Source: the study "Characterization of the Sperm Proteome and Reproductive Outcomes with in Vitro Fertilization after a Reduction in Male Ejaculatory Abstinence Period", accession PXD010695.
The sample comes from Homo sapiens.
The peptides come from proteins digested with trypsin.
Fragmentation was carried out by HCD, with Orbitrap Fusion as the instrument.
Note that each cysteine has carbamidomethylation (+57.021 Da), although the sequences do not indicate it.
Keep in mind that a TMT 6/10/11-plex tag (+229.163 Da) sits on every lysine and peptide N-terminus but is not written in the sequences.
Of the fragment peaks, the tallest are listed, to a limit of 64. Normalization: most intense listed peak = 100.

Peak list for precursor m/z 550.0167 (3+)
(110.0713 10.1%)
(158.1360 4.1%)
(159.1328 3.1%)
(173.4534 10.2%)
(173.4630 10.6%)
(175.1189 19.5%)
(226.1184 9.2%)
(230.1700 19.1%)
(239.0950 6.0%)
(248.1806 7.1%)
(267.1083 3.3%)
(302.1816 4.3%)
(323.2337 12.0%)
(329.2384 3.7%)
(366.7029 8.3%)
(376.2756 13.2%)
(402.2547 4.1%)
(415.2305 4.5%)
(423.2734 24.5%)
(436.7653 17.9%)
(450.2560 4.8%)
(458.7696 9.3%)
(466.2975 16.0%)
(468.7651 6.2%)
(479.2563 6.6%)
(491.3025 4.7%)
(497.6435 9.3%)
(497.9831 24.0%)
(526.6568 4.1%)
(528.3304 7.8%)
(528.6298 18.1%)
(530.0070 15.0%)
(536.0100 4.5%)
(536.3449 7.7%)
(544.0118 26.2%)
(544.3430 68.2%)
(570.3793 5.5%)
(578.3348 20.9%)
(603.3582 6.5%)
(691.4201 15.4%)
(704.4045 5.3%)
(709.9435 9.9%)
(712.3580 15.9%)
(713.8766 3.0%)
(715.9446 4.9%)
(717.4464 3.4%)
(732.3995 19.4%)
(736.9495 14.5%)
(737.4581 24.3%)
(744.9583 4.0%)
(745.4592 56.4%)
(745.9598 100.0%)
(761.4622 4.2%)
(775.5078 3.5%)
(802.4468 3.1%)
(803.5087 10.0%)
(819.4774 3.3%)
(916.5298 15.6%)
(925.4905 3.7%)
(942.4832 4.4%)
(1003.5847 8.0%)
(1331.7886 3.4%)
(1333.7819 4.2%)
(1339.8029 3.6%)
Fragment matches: y(1)+ +R = 175.1189 | y(3)++ +IK = 323.2337 | y(5)++ +AE = 423.2734 | b(3)+ +SKE = 803.5087 | b(3)++ = 402.2547 | b(5)+ +AE = 1003.5847 | b(7)++ +IK = 737.4581 | a(3)+ = 775.5078 | prec-H2O+++ = 544.0118 | prec-NH3+++ = 544.3430 | whole tag = 230.1700
Top hit: SKEAEIKR
ID confidence: medium
Measured neutral mass: 1647.028 Da
Likely interfering peptide: VHHEPQLSDK (3+, m/z 549.98): y(1)+ = 376.2756 | b(2)+ = 466.2975 | y(2)+ = 491.3025 | y(3)+ = 578.3348 | b(3)+ = 603.3582 | y(4)+ = 691.4201 | b(4)+ = 732.3995 | y(5)+ = 819.4774 | y(6)+ = 916.5298